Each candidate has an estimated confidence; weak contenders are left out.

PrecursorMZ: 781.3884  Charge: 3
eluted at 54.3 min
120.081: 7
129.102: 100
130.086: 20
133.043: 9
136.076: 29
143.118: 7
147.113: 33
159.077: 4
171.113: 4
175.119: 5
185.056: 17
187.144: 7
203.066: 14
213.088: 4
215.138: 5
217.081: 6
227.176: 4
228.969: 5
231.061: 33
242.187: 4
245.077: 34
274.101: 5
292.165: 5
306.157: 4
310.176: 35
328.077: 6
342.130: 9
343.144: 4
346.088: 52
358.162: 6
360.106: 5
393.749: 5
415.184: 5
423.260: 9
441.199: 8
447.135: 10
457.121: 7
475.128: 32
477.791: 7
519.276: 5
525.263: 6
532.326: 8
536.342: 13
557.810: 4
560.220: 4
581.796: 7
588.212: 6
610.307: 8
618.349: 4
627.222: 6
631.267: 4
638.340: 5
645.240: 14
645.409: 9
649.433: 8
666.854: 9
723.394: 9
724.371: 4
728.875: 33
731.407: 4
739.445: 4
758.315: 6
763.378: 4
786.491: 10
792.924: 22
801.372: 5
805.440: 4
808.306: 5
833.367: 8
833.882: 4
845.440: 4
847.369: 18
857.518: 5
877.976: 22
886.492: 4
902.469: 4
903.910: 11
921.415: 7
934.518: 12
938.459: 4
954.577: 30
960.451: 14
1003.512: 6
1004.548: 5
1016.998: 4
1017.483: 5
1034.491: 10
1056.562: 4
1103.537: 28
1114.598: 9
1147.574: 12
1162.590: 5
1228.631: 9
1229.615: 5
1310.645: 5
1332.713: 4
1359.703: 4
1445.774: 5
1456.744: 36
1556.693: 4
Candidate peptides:
* DDDELGIKPMNC[+57.0215]PAHILIYK (confidence 0.99)
Modified residues: carbamidomethylation on C12; Calculated mass: 2341.1446 Da; Precursor mass error: -0.5 ppm; Matched intensity: 74%; Backbone bonds with an ion: 18 of 19
Annotated peaks:
y(1)-H2O 129.102
y(1)-NH3 130.086
C(cam) immonium 133.043
Y immonium 136.076
int(LG-CO) 143.118
y(1) 147.113
int(LG) 171.113
a(2) 203.066
int(DE-CO) 217.081
int(IL) 227.176
b(2) 231.061
int(IK) 242.187
int(DE) 245.077
y(2)-H2O 292.165
int(PAH) 306.157
y(2) 310.176
b(3)-H2O 328.077
int(PMN) 343.144
b(3) 346.088
int(DEL) 358.162
int(DDE) 360.106
y(6)^2 393.749
int(DELG) 415.184
y(3) 423.260
a(4) 447.135
b(4)-H2O 457.121
b(4) 475.128
y(8)^2 477.791
int(PAHIL) 532.326
y(4) 536.342
y(9)^2 557.810
a(5) 560.220
b(5) 588.212
b(6)-H2O 627.222
b(6) 645.240
int(PAHILI) 645.409
y(5) 649.433
y(12)^2 728.875
b(7) 758.315
y(6) 786.491
y(13)^2 792.924
b(15)^2 847.369
y(7) 857.518
y(15)^2 877.976
b(16)^2 903.910
y(16)^2 934.518
y(8) 954.577
b(17)^2 960.451
b(18)^2 1016.998
y(18)^2 1056.562
y(9) 1114.598
y(10) 1228.631
y(11) 1359.703
y(12) 1456.744
b(14) 1556.693

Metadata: Conditions of this sample: organism: Metallosphaera javensis and Candidatus Micrarchaeota ARM-1; material: whole cells; treatment: co-culture with symbiont ARM-1. The proteins had been digested by trypsin. The fragmentation method was HCD, and the measurements were made on Orbitrap Exploris 480.